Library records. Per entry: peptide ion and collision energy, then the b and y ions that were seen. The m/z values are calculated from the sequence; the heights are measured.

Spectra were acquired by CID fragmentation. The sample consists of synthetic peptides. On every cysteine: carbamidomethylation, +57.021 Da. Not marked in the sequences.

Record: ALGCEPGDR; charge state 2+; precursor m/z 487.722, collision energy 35
175.119	2	y(1)
185.128	18	b(2)
242.150	4	b(3)
290.146	2	y(2)
347.167	8	y(3)
367.150	5	y(6)++
395.661	28	y(7)++
402.181	11	b(4)
444.220	62	y(4)
452.203	15	y(8)++
531.223	19	b(5)
573.263	31	y(5)
733.293	11	y(6)
790.315	100	y(7)
800.324	3	b(8)

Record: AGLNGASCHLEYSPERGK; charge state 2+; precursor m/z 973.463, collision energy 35
360.235	9	y(3)
413.214	3	b(5)
484.251	2	b(6)
489.278	2	y(4)
571.283	4	b(7)
586.331	46	y(5)
608.309	3	y(10)++
673.363	64	y(6)
688.325	1	y(11)++
731.314	6	b(8)
767.359	5	y(13)++
793.849	1	b(15)++
795.870	13	y(14)++
836.426	70	y(7)
852.892	18	y(15)++
868.373	23	b(9)
871.899	12	b(16)++
900.410	14	b(17)++
909.434	100	y(16)++
937.944	10	y(17)++
965.469	55	y(8)
981.457	16	b(10)
1078.553	33	y(9)
1110.500	49	b(11)
1215.612	34	y(10)
1273.563	51	b(12)
1360.595	23	b(13)
1375.642	21	y(11)
1462.674	39	y(12)
1533.711	6	y(13)
1586.690	10	b(15)
1590.733	7	y(14)

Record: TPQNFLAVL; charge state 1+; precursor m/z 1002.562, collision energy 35
441.209	2	b(4)
588.278	6	b(5)
701.362	13	b(6)
772.399	22	b(7)
804.461	3	y(7)
871.467	100	b(8)
901.514	1	y(8)

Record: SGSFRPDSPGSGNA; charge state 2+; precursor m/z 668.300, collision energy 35
261.119	2	y(3)
348.151	1	y(4)
405.173	2	y(5)
466.217	3	b(9)++
494.728	3	b(10)++
502.226	53	y(6)
535.262	38	b(5)
538.244	8	b(11)++
552.757	9	y(11)++
566.755	8	b(12)++
589.258	17	y(7)
596.273	8	y(12)++
623.776	100	b(13)++
624.784	23	y(13)++
632.315	5	b(6)
747.342	20	b(7)
801.337	27	y(9)
834.374	58	b(8)
931.427	2	b(9)
957.438	7	y(10)
988.448	8	b(10)
1075.480	12	b(11)
1104.507	2	y(11)
1132.502	9	b(12)

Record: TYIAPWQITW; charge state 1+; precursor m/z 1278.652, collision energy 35
547.287	3	y(4)
732.372	3	b(6)
733.367	1	y(5)
830.420	100	y(6)
860.430	23	b(7)
901.457	48	y(7)
973.514	67	b(8)
1014.541	11	y(8)
1074.562	40	b(9)

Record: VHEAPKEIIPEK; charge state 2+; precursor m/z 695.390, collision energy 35
237.135	17	b(2)
276.155	3	y(2)
366.177	21	b(3)
373.208	50	y(3)
437.214	12	b(4)
477.287	2	y(8)++
486.292	5	y(4)
509.290	2	b(9)++
557.816	3	b(10)++
577.327	7	y(10)++
599.376	5	y(5)
622.338	5	b(11)++
645.856	31	y(11)++
662.362	6	b(6)
728.419	3	y(6)
791.405	3	b(7)
904.489	7	b(8)
953.567	36	y(8)
1017.573	100	b(9)
1024.604	27	y(9)
1114.625	1	b(10)
1153.646	39	y(10)
1243.668	5	b(11)

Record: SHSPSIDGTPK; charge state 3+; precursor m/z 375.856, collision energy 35
147.113	1	y(1)
225.098	5	b(2)
244.166	3	y(2)
248.611	12	b(5)++
259.134	29	y(5)++
305.153	47	b(6)++
312.130	1	b(3)
315.676	30	y(6)++
345.213	3	y(3)
359.193	2	y(7)++
362.667	46	b(7)++
391.177	3	b(8)++
402.235	28	y(4)
441.701	4	b(9)++
451.235	3	y(9)++
490.228	2	b(10)++
496.215	40	b(5)
517.262	100	y(5)
519.764	5	y(10)++
609.299	16	b(6)
630.346	5	y(6)

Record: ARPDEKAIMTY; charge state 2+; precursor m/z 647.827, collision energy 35
228.146	20	b(2)
283.129	41	y(2)
349.185	3	b(6)++
384.704	5	b(7)++
414.169	30	y(3)
428.218	5	y(7)++
440.225	57	b(4)
441.246	21	b(8)++
485.731	3	y(8)++
506.766	33	b(9)++
527.253	7	y(4)
534.258	16	y(9)++
557.290	93	b(10)++
569.268	21	b(5)
598.291	3	y(5)
612.308	7	y(10)++
697.363	28	b(6)
726.385	5	y(6)
768.400	25	b(7)
855.428	26	y(7)
881.484	100	b(8)
1012.524	48	b(9)
1067.508	16	y(9)
1113.572	7	b(10)

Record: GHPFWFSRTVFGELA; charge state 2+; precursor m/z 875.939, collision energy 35
439.209	2	b(4)
446.748	4	y(8)++
536.271	5	y(5)
558.772	2	b(9)++
608.307	5	b(10)++
625.288	4	b(5)
656.838	2	y(11)++
681.841	18	b(11)++
710.352	7	b(12)++
730.372	1	y(12)++
736.388	3	y(7)
772.357	5	b(6)
774.873	76	b(13)++
778.898	20	y(13)++
831.415	100	b(14)++
847.428	3	y(14)++
859.389	4	b(7)
892.489	2	y(8)
979.521	5	y(9)
1015.490	4	b(8)
1116.537	2	b(9)
1126.589	9	y(10)
1215.606	18	b(10)
1312.668	6	y(11)
1362.674	7	b(11)
1419.696	1	b(12)
1459.737	2	y(12)
1548.738	1	b(13)
1556.790	31	y(13)

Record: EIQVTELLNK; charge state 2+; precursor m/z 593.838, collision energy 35
243.134	4	b(2)
261.156	14	y(2)
371.193	7	b(3)
374.240	13	y(3)
470.261	8	b(4)
472.774	20	y(8)++
487.324	20	y(4)
529.316	1	y(9)++
571.309	5	b(5)
616.366	31	y(5)
700.351	8	b(6)
717.414	100	y(6)
813.435	5	b(7)
816.483	40	y(7)
926.519	10	b(8)
944.541	24	y(8)
1040.562	3	b(9)